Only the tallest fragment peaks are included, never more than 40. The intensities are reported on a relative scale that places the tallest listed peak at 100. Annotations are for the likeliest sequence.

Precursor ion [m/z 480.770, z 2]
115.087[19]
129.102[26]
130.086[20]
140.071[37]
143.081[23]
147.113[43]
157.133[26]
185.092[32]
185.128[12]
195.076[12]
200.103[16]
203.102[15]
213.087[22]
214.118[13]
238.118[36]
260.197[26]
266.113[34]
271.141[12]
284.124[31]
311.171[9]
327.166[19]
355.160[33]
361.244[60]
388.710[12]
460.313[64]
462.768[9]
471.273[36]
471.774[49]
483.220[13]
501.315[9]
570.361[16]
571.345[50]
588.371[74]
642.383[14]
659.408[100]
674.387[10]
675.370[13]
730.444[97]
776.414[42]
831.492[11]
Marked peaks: 147.113: y(1)+ +K; 260.197: y(2)+ +L; 361.244: y(3)+ +T; 460.313: y(4)+ +V; 588.371: y(5)+ +Q; 659.408: y(6)+ +A; 730.444: y(7)+ +A; 831.492: y(8)+ +T; 129.102: y(1)-H2O+; 130.086: y(1)-NH3+; 570.361: y(5)-H2O+; 571.345: y(5)-NH3+; 642.383: y(6)-NH3+; 213.087: b(2)-H2O+; 284.124: b(3)-H2O+; 355.160: b(4)-H2O+; 483.220: b(5)-H2O+; 203.102: a(2)+; 115.087: AA-CO internal; 143.081: AA internal; 200.103: AQ internal; 271.141: AAQ internal
Best candidate: Q(+0.98)TAAQVTLK (very strong, 99%)
Modified residues: deamidation on Q1 | Intensity explained: 66% | From protein: Core histone macro-H2A.2 (MACROH2A2, Q9P0M6) | Residues: 324-332 | Neutral mass: 959.525 Da

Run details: Origin (species): Homo sapiens. The proteins were cleaved with trypsin. Fragmentation: HCD.